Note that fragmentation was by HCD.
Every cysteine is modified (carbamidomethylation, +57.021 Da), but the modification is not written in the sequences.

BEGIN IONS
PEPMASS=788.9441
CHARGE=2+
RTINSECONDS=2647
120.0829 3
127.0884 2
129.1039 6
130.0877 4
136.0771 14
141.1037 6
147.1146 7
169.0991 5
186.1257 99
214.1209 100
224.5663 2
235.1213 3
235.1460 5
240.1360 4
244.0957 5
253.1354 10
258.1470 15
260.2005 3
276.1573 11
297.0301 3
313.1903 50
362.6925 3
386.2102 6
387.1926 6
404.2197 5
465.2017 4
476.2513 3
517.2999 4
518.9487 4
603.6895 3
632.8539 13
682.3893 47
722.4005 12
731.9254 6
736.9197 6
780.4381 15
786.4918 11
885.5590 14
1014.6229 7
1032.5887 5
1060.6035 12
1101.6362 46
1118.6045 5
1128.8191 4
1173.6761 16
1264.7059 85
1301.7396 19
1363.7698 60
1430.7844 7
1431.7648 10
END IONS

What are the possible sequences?
  NVVYSEVRIIQEK	confident

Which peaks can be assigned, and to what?
y1 147.1146, y2 276.1573, y3 404.2197, y4 517.2999, y6 786.4918, y7 885.5590, y9 1101.6362, y10 1264.7059, y10++ 632.8539, y11 1363.7698, y11++ 682.3893, y12++ 731.9254, b2 214.1209, b3 313.1903, b4 476.2513, b9 1060.6035, b10 1173.6761, b11 1301.7396, b12 1430.7844, y1-H2O 129.1039, y1-NH3 130.0877, y2-H2O 258.1470, y3-H2O 386.2102, y3-NH3 387.1926, a2 186.1257, a9 1032.5887, p-NH3++ 780.4381, imm(Y) 136.0771